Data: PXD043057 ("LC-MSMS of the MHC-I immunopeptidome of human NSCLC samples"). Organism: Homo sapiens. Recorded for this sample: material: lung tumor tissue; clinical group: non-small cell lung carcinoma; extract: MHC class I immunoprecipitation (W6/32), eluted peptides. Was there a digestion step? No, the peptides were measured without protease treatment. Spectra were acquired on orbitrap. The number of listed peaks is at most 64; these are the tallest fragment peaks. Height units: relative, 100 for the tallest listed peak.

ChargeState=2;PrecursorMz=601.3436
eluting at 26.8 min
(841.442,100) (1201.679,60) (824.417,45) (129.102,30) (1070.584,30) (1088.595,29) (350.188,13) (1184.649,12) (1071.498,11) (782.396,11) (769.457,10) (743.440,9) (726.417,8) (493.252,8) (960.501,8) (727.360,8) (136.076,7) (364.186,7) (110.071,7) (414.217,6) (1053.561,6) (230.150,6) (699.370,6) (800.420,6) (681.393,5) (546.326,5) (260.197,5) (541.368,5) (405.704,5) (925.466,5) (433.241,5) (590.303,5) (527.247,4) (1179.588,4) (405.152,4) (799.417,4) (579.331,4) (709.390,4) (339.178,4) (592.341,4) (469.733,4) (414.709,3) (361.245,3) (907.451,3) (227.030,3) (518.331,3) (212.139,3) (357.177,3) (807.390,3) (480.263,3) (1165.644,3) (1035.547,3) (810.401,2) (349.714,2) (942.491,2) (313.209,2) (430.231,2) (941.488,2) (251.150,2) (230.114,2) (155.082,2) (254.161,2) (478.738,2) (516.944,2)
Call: RRHIYDTKL
How sure: confident, 99%
Modifications: none | Molecular formula: C53H88N18O14 | Error: -0.1 ppm | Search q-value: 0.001 | From protein: Calponin-2 (CNN2, Q99439) | Location: 227-235 | Observed mass: 1200.673 Da | Stretches of unproven order: H3-Y5
Peak labels:
841.44  b6
1201.68  precursor
824.42  b6-NH3
1070.58  b8
726.42  b5
136.08  imm. Y
110.07  imm. H
414.22  int. HIY
1053.56  b8-NH3
230.15  int. TK
546.33  b4-NH3
260.20  y2
925.47  b7-NH3
433.24  b3-NH3
709.39  b5-NH3
592.34  precursor-H2O++
361.25  y3
212.14  int. TK-H2O
942.49  b7
313.21  b2
251.15  int. HI